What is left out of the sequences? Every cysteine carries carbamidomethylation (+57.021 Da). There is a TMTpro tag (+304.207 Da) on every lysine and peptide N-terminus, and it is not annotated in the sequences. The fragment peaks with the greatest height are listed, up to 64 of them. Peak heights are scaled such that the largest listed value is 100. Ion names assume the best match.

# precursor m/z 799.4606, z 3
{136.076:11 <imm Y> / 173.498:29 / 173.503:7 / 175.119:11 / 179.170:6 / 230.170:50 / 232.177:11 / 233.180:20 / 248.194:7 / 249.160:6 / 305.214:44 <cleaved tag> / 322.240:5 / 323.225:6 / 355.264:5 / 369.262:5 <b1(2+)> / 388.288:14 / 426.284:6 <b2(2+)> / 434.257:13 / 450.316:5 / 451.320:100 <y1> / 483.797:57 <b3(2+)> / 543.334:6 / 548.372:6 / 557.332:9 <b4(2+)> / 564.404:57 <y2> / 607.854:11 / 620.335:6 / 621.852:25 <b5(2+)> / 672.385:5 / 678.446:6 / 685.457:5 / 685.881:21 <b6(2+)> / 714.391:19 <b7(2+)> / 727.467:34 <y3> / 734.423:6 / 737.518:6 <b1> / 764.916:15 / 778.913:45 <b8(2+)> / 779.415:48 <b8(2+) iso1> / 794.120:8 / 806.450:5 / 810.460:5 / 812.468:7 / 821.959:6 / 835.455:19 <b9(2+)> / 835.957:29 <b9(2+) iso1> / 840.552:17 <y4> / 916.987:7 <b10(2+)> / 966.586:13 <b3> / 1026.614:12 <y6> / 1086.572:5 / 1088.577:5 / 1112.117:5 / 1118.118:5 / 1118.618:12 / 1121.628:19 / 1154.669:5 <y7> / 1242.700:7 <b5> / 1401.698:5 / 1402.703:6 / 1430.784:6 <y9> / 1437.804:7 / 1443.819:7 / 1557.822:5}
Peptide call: KNDFEQGELYLK
Assignment confidence: secure, 99%
Chemical formula: C91[13C]21H177N19[15N]6O31 | Calculated mass: 2395.3569 Da | Precursor mass error: +1.3 ppm | Share of listed intensity explained: 62% | From protein: Serine beta-lactamase-like protein LACTB, mitochondrial (Lactb, D3ZFJ6) | Species: Rattus norvegicus | Precursor neutral mass: 2395.360 Da | Residues the ladder does not order: none

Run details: The sample originates from Rattus norvegicus. The sample: material: whole brain. The proteins underwent trypsin digestion. These are HCD spectra acquired on Orbitrap Fusion.